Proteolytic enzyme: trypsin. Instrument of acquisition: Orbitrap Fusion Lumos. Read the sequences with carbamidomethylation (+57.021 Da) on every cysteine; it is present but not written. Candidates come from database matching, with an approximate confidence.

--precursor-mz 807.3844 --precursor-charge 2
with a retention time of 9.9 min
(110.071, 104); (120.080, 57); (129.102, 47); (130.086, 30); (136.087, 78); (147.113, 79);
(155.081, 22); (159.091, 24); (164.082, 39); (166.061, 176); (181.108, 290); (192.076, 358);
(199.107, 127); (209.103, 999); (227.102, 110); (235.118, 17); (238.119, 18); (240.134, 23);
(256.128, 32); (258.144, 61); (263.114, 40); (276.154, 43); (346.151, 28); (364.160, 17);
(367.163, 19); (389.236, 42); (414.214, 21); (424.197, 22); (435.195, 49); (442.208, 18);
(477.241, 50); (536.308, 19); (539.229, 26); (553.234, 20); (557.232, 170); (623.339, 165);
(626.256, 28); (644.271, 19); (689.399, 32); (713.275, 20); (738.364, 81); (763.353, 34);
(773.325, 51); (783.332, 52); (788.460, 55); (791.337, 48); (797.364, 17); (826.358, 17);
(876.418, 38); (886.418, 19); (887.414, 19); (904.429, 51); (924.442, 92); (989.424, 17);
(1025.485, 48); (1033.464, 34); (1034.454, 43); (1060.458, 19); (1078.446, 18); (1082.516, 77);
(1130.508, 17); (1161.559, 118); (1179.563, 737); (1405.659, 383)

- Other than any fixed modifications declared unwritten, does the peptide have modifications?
  No, nothing to report.

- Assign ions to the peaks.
  147.113 is y1 +K, 276.154 is y2 +E, 389.236 is y3 +L, 536.308 is y4 +F, 623.339 is y5 +S, 738.364 is y6 +D, 924.442 is y7 +W, 1025.485 is y8 +T, 1082.516 is y9 +G, 1179.563 is y10 +P, 1405.659 is y12 +PE, 209.103 is b2 +AH, 435.195 is b4 +PE, 1078.446 is b10, 129.102 is y1-H2O, 130.086 is y1-NH3, 258.144 is y2-H2O, 1161.559 is y10-H2O, 763.353 is y13-NH3++, 1060.458 is b10-H2O, 181.108 is a2, 155.081 is internal PG, 199.107 is internal PE-CO, 227.102 is internal PE, 235.118 is internal HP, 238.119 is internal PGT-H2O, 256.128 is internal PGT, 346.151 is internal HPE-H2O, 364.160 is internal HPE, 442.208 is internal PGTW, 557.232 is internal PGTWD, 110.071 is imm H, 120.080 is imm F, 159.091 is imm W

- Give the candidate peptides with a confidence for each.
  AHPEPGTWDSFLEK, almost certain

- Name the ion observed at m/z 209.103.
  The ion observed at m/z 209.103 is b2. It represents the first 2 residues (AH), charge 1+.